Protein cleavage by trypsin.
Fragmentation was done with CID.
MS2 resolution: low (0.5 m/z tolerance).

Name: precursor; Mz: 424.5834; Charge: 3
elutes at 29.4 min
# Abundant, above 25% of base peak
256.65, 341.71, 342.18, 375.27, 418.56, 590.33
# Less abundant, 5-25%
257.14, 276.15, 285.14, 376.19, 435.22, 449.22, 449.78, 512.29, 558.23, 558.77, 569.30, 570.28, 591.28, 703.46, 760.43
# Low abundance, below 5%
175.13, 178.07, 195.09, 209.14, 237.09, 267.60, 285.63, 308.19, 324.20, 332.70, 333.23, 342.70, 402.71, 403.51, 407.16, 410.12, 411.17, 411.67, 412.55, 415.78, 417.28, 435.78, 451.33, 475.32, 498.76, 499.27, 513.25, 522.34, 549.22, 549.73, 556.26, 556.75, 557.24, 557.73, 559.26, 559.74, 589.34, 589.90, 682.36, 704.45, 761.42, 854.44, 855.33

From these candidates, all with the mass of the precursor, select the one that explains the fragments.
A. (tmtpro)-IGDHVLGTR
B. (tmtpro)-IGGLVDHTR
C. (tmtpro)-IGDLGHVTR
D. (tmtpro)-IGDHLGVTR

C, peptide (tmtpro)-IGDLGHVTR. Ion matches (b and y): 11 for A, 7 for B, 18 for C and 12 for D.

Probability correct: 99%
Fragment annotation:
- 175.13: y1
- 256.65: y4^2+
- 276.15: y2
- 285.14: y5^2+
- 341.71: y6^2+
- 375.27: y3
- 376.19: y3 isotope
- 449.22: b6^2+
- 475.32: b2
- 498.76: b7^2+
- 512.29: y4
- 513.25: y4 isotope
- 549.22: b8^2+
- 569.30: y5
- 570.28: y5 isotope
- 590.33: b3
- 591.28: b3 isotope
- 682.36: y6
- 703.46: b4
- 704.45: b4 isotope
- 760.43: b5
- 761.42: b5 isotope
- 854.44: y8
- 855.33: y8 isotope